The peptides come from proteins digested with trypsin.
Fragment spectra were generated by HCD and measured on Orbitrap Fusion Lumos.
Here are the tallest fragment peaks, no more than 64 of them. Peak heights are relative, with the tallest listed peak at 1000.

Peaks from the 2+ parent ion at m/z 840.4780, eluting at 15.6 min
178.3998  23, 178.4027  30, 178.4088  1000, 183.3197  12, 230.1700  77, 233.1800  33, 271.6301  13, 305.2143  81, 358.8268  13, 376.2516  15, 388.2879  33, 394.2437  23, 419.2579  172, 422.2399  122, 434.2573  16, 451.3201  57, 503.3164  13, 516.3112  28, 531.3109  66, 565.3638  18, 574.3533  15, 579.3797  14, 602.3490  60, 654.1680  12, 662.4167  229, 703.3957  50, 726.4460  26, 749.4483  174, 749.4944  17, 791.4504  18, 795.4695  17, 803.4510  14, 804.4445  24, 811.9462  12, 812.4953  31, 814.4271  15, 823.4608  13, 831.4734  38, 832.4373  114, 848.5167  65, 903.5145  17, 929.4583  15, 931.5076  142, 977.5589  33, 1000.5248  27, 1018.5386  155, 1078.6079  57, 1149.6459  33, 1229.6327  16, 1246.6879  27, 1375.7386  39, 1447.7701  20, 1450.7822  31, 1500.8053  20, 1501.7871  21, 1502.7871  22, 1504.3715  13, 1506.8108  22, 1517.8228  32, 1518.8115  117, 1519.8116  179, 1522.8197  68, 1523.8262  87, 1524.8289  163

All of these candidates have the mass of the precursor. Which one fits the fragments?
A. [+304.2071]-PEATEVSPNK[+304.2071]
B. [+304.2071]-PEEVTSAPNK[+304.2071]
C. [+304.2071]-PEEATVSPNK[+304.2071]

A - [+304.2071]-PEATEVSPNK[+304.2071]. The counts of b and y ions that match are 15 for A, 7 for B and 11 for C.

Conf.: 99%
Interpreted peaks: y1 (451.3201); y2 (565.3638); y3 (662.4167); y4 (749.4483); y5 (848.5167); y6 (977.5589); y7 (1078.6079); y8 (1149.6459); b2 (531.3109); b3 (602.3490); b4 (703.3957); b5 (832.4373); b6 (931.5076); b7 (1018.5386); b9 (1229.6327); b5-18 (814.4271); b7-18 (1000.5248); a2 (503.3164); a3 (574.3533); a5 (804.4445); a6 (903.5145); prec-18^2+ (831.4734); tag ion (305.2143)